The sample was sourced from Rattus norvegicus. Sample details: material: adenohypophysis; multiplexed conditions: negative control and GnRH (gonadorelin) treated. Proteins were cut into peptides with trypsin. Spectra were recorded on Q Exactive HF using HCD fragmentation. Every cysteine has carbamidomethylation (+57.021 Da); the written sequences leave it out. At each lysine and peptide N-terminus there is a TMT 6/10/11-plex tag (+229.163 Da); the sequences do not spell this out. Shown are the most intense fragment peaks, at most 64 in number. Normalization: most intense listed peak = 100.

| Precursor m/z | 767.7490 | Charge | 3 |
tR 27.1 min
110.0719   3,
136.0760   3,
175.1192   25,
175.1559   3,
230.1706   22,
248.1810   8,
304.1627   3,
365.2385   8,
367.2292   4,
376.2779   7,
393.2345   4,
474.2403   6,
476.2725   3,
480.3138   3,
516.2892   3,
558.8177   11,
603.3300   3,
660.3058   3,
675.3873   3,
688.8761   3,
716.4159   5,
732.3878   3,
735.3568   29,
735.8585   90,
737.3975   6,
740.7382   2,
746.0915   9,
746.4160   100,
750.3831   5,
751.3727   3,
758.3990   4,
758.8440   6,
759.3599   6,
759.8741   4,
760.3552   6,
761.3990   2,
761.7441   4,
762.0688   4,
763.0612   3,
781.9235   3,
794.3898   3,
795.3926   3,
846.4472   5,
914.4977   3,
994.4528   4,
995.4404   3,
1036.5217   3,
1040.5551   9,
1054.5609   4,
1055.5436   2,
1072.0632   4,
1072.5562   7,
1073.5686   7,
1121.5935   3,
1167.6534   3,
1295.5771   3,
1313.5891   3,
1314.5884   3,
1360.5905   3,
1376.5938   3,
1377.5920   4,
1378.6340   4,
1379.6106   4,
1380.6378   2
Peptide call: EDGEVKPYSVEM(+15.99)SK (prob. 90%)
Mods: oxidation on M12 | Theoretical neutral mass: 2300.2178 Da | Bonds covered: 9 of 13 | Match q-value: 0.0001 | From protein: COMM domain containing 8 (Commd8, B0K015) | Location: 159-172 | Organism: Rattus norvegicus | Observed mass: 2300.225 Da | Residues whose order the peaks leave open: E1-D2, G3-E4, P7-Y8, M12-S13
Assignments:
110.0719   3 [?],
136.0760   3 [Y immonium],
175.1192   25 [?],
175.1559   3 [?],
230.1706   22 [whole tag],
248.1810   8 [?],
304.1627   3 [?],
365.2385   8 [?],
367.2292   4 [?],
376.2779   7 [y1],
393.2345   4 [?],
474.2403   6 [b2],
476.2725   3 [?],
480.3138   3 [?],
516.2892   3 [?],
558.8177   11 [b6(2+)],
603.3300   3 [?],
660.3058   3 [b4],
675.3873   3 [y4-CH4SO],
688.8761   3 [b8(2+)],
716.4159   5 [?],
732.3878   3 [b9(2+)],
735.3568   29 [?],
735.8585   90 [?],
737.3975   6 [?],
740.7382   2 [?],
746.0915   9 [?],
746.4160   100 [p-CH4SO(3+)],
750.3831   5 [?],
751.3727   3 [?],
758.3990   4 [?],
758.8440   6 [?],
759.3599   6 [b5],
759.8741   4 [?],
760.3552   6 [?],
761.3990   2 [?],
761.7441   4 [p-H2O(3+)],
762.0688   4 [p-NH3(3+)],
763.0612   3 [?],
781.9235   3 [b10(2+)],
794.3898   3 [?],
795.3926   3 [?],
846.4472   5 [b11(2+)],
914.4977   3 [y12(2+)],
994.4528   4 [?],
995.4404   3 [?],
1036.5217   3 [?],
1040.5551   9 [?],
1054.5609   4 [?],
1055.5436   2 [?],
1072.0632   4 [?],
1072.5562   7 [?],
1073.5686   7 [?],
1121.5935   3 [?],
1167.6534   3 [?],
1295.5771   3 [?],
1313.5891   3 [?],
1314.5884   3 [?],
1360.5905   3 [?],
1376.5938   3 [?],
1377.5920   4 [?],
1378.6340   4 [?],
1379.6106   4 [?],
1380.6378   2 [?]